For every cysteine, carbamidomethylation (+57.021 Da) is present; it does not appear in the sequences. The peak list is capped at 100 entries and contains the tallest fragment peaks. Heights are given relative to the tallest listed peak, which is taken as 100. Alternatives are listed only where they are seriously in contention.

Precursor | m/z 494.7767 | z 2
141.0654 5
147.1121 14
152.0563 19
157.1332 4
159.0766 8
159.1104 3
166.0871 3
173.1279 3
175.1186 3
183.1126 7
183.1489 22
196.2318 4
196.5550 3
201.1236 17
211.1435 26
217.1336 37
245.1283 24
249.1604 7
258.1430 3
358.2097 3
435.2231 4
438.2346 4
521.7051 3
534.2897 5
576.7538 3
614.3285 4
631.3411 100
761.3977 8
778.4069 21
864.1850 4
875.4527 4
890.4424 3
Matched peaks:
y_1 +K	147.1121
y_4 +SNS	435.2231
y_5 +V	534.2897
y_6 +P	631.3411
y_7 +F	778.4069
y_8 +P	875.4527
y_8++	438.2346
b_2 +LP	211.1435
b_3 +F	358.2097
a_2	183.1489
int PF-CO	217.1336
int PF	245.1283
Interpretation: LPFPVSNSK (99%)
PTMs: none
Molecular formula: C46H73N11O13
Bond coverage: 6 of 8
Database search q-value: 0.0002
Organism: Caenorhabditis elegans
Precursor neutral mass: 987.539 Da

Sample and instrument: This one is from Caenorhabditis elegans. Cleavage enzyme: trypsin. The mass spectrometer was Q Exactive. Charge deconvolution was applied to those fragments whose charge was readable.